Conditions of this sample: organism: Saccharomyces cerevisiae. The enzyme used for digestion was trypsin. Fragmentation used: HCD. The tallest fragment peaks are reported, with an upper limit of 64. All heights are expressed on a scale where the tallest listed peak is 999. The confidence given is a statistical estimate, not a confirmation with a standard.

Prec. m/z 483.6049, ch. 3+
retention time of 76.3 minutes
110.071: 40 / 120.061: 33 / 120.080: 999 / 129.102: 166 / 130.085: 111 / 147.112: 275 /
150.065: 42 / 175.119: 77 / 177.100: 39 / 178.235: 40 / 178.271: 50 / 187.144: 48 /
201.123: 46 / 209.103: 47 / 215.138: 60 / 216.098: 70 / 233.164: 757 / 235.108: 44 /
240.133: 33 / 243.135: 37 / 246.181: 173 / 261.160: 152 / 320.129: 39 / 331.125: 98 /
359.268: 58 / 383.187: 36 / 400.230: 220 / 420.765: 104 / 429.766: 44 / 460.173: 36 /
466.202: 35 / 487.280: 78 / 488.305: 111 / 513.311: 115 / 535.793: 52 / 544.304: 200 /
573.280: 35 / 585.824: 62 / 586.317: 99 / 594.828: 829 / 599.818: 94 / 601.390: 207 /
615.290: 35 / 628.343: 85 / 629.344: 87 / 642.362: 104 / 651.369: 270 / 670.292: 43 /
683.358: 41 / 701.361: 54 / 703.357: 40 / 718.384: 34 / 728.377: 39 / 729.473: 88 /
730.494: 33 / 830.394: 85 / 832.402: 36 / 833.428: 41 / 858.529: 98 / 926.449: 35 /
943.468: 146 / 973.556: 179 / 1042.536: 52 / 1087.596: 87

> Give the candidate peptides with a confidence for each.
FLTNDEKLEIVK
Reliability: 99%

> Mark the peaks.
- immonium F, 120.080
- y1-H2O, 129.102
- y1-NH3, 130.085
- y1, 147.112
- int LT-CO, 187.144
- int LT, 215.138
- int TN, 216.098
- a2, 233.164
- int LE, 243.135
- y2, 246.181
- b2, 261.160
- int TND, 331.125
- y3, 359.268
- y7-H2O^2, 420.765
- y7^2, 429.766
- y8^2, 487.280
- y4, 488.305
- y9-NH3^2, 535.793
- y9^2, 544.304
- y10-H2O^2, 585.824
- y10-NH3^2, 586.317
- y10^2, 594.828
- y5, 601.390
- y11-H2O^2, 642.362
- y11^2, 651.369
- b7-H2O, 830.394
- y7, 858.529
- y8, 973.556
- y9, 1087.596